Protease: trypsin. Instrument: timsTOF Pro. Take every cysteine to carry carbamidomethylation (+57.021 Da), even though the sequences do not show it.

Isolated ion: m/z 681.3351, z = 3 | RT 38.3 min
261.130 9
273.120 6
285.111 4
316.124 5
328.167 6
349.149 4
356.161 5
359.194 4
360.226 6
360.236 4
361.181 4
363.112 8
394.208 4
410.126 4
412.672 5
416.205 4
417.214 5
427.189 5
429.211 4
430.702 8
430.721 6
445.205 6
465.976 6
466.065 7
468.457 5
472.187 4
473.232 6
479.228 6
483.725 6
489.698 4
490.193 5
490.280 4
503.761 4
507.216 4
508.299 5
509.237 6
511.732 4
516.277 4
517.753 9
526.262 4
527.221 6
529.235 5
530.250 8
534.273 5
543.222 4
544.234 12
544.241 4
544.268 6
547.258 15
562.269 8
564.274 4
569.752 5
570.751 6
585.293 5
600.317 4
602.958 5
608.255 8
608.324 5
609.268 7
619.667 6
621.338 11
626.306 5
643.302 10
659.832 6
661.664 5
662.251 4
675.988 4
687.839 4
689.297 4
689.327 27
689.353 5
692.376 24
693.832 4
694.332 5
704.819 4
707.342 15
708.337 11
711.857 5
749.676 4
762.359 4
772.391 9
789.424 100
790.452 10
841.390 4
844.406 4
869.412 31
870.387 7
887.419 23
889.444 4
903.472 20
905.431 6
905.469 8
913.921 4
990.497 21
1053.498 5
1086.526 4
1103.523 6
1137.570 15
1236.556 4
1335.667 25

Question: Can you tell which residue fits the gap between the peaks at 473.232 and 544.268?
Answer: It works out to 71.036, which fits alanine (A) (residue mass 71.037).

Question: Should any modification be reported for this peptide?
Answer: None to report.

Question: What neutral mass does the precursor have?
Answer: The expression (m/z − 1.00728) × 3 evaluates to 2040.983 Da.

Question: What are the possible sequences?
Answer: VTGTNAYPTFSNPANFNVK (firm, 99%)

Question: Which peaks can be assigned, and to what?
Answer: 273.120 is internal GTN | 349.149 is internal NAY | 359.194 is b4 | 360.226 is y3 | 473.232 is b5 | 509.237 is internal YPTF | 516.277 is a6 | 526.262 is b6-18 | 544.268 is b6 | 621.338 is y5 | 659.832 is y12-17(2+) | 689.327 is b7-18 | 692.376 is y6 | 707.342 is b7 | 772.391 is y7-17 | 789.424 is y7 | 887.419 is b9-18 | 903.472 is y8 | 905.431 is b9 | 990.497 is y9 | 1137.570 is y10 | 1236.556 is b12-17 | 1335.667 is y12